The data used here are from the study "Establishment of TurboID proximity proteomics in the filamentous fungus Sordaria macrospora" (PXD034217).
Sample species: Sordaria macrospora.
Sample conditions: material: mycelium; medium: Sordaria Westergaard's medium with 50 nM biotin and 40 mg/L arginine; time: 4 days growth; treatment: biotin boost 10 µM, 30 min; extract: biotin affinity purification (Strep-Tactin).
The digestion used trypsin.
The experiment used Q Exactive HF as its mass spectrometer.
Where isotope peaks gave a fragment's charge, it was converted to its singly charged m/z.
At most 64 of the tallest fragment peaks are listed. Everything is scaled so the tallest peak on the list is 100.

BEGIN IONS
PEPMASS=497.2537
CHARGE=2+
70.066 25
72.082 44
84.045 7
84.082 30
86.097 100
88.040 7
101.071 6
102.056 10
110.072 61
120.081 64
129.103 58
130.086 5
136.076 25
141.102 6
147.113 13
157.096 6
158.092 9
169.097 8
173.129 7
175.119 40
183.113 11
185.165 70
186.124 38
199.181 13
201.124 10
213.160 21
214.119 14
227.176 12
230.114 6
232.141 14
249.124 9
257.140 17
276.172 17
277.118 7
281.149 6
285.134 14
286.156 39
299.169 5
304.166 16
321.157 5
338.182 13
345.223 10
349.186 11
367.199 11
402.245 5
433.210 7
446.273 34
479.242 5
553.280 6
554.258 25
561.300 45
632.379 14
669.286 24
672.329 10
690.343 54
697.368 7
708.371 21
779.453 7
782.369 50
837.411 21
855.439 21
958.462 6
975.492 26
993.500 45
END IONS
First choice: (fo)-KFEDTIGR (prob. 80%); else K(fo)FEDTIGR (prob. 10%)
Protein's organism: Sordaria macrospora
Observed mass: 992.493 Da
Ions assigned for the first candidate: 86.10 = immonium L/I, 120.08 = immonium F, 129.10 = a1, 690.34 = y6, 561.30 = y5, 993.50 = p, 175.12 = y1, 286.16 = b2-H2O, 446.27 = y4, 84.08 = immonium K-NH3, 837.41 = y7, 276.17 = a2, 304.17 = b2, 232.14 = y2, 345.22 = y3, 672.33 = y6-H2O, 102.06 = immonium E, 158.09 = y1-NH3, 249.12 = FE-CO internal, 433.21 = b3, 88.04 = immonium D, 277.12 = FE internal, 84.05 = immonium E-H2O, 157.10 = b1